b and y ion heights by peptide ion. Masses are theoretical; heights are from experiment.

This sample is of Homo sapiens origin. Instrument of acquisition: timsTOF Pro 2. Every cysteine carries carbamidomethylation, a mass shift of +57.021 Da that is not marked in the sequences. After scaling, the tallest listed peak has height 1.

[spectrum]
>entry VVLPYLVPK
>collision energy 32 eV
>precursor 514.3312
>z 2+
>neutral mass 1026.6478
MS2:
244.166/1.00 y2;
343.234/0.61 y3;
456.318/0.55 y4;
572.344/0.40 b5;
619.381/0.28 y5;
685.428/0.27 b6;
716.434/0.36 y6;
829.518/0.86 y7;
928.587/0.19 y8

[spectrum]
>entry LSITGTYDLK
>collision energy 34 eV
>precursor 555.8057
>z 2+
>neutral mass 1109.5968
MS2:
260.197/0.53 y2;
375.224/0.03 y3;
415.255/0.26 b4;
538.287/0.37 y4;
639.335/0.59 y5;
696.356/0.30 y6;
736.388/0.32 b7;
797.404/1.00 y7;
851.415/0.21 b8;
910.488/0.36 y8;
997.520/0.21 y9

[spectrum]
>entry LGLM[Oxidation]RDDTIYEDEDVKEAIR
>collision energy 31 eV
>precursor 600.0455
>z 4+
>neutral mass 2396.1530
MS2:
358.227/0.73 y6 2+;
415.740/0.63 y7 2+;
459.721/0.16 b8 2+;
480.261/0.17 y8 2+;
488.283/0.64 y4;
537.775/0.70 y9 2+;
597.795/0.93 b10 2+;
602.296/0.41 y10 2+;
616.378/0.46 y5;
662.316/1.00 b11 2+;
683.828/0.91 y11 2+;
715.446/0.48 y6;
740.370/0.50 y12 2+;
817.387/0.67 b7;
848.407/0.51 y14 2+;
918.435/0.56 b8;
959.516/0.41 y8;
1031.519/0.42 b9;
1074.543/0.07 y9;
1203.585/0.36 y10;
1323.625/0.08 b11

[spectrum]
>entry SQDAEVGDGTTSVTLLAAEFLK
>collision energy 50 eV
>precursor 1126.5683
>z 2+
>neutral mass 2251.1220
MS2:
216.098/0.12 b2;
260.197/0.09 y2;
331.125/0.19 b3;
402.162/0.25 b4;
407.265/0.10 y3;
531.205/0.19 b5;
536.308/0.13 y4;
607.345/0.11 y5;
630.273/1.00 b6;
678.382/0.27 y6;
687.294/0.09 b7;
791.466/0.31 y7;
802.321/0.22 b8;
859.343/0.03 b9;
904.550/0.29 y8;
960.391/0.13 b10;
1005.598/0.49 y9;
1061.438/0.13 b11;
1104.666/0.08 y10;
1148.470/0.11 b12;
1191.698/0.11 y11;
1247.539/0.09 b13;
1292.746/0.16 y12;
1348.586/0.04 b14;
1393.794/0.10 y13;
1450.815/0.07 y14;
1461.670/0.04 b15;
1565.842/0.07 y15;
1574.754/0.03 b16;
1622.864/0.06 y16

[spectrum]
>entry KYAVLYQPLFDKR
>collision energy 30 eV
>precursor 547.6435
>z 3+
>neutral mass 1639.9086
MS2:
303.214/0.23 y2;
339.700/0.46 y5 2+;
388.227/1.00 y6 2+;
418.241/0.35 y3;
462.271/0.31 b4;
565.309/0.43 y4;
575.355/0.52 b5;
590.330/0.20 y9 2+;
675.382/0.41 y11 2+;
678.393/0.37 y5;
738.419/0.22 b6;
756.914/0.56 y12 2+;
775.446/0.89 y6;
866.477/0.26 b7;
903.505/0.31 y7;
1066.568/0.33 y8;
1179.652/0.38 y9;
1349.758/0.04 y11

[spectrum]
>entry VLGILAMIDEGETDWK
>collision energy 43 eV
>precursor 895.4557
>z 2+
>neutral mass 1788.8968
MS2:
213.160/0.45 b2;
270.181/0.87 b3;
383.265/0.66 b4;
448.219/0.53 y3;
496.349/0.56 b5;
549.267/0.90 y4;
567.386/0.73 b6;
678.309/0.38 y5;
698.427/1.00 b7;
735.331/0.62 y6;
811.511/0.48 b8;
864.373/0.46 y7;
926.538/0.52 b9;
979.400/0.69 y8;
1055.581/0.73 b10;
1092.484/0.45 y9;
1223.525/0.24 y10;
1241.645/0.50 b12;
1294.562/0.42 y11;
1407.646/0.11 y12;
1457.719/0.47 b14;
1520.730/0.23 y13;
1577.752/0.51 y14

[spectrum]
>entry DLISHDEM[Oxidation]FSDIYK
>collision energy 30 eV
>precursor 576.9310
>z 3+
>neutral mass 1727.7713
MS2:
310.176/0.68 y2;
342.202/0.56 b3;
423.260/0.43 y3;
538.287/0.45 y4;
582.250/0.50 y9 2+;
625.319/0.53 y5;
650.779/0.67 y10 2+;
681.320/0.17 b6;
694.295/0.83 y11 2+;
750.837/1.00 y12 2+;
772.388/0.28 y6;
810.363/0.31 b7;
919.423/0.35 y7;
957.398/0.53 b8;
1163.493/0.34 y9;
1191.499/0.30 b10;
1300.551/0.13 y10;
1306.526/0.20 b11

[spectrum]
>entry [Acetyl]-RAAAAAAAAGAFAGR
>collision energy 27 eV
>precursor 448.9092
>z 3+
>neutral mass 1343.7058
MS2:
242.137/0.87 b5 2+;
313.174/0.69 b7 2+;
348.693/0.57 b8 2+;
448.241/0.88 b11 2+;
450.246/0.65 y4;
483.267/0.93 b5;
538.286/1.00 y13 2+;
554.305/0.62 b6;
557.294/0.07 b13 2+;
578.305/0.51 y6;
625.342/0.76 b7;
696.379/0.39 b8;
720.379/0.07 y8;
824.437/0.63 b10;
895.474/0.41 b11

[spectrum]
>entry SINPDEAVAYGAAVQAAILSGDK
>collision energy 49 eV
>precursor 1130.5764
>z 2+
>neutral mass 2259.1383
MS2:
262.140/0.30 y2;
315.166/0.02 b3;
319.161/0.16 y3;
406.193/0.14 y4;
412.219/0.21 b4;
519.277/1.00 y5;
527.246/0.21 b5;
632.361/0.19 y6;
656.289/0.45 b6;
703.398/0.42 y7;
727.326/0.45 b7;
774.436/0.52 y8;
826.394/0.44 b8;
897.431/0.79 b9;
902.494/0.84 y9;
1001.563/0.55 y10;
1060.495/0.51 b10;
1072.600/0.59 y11;
1117.516/0.21 b11;
1143.637/0.23 y12;
1188.553/0.28 b12;
1200.658/0.70 y13;
1259.590/0.27 b13;
1358.659/0.18 b14;
1363.722/0.30 y14;
1434.759/0.38 y15;
1486.717/0.10 b15;
1533.827/0.03 y16;
1557.754/0.03 b16;
1604.864/0.10 y17;
1628.792/0.05 b17

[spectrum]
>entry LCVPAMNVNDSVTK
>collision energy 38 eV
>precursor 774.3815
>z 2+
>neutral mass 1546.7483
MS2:
274.122/0.36 b2;
373.190/0.63 b3;
434.261/0.44 y4;
541.280/0.29 b5;
549.288/0.39 y5;
663.331/0.52 y6;
672.321/0.40 b6;
762.399/0.39 y7;
786.364/0.42 b7;
876.442/0.52 y8;
885.432/0.20 b8;
1007.483/0.20 y9;
1078.520/0.24 y10;
1114.502/0.28 b10;
1175.573/1.00 y11;
1274.641/0.42 y12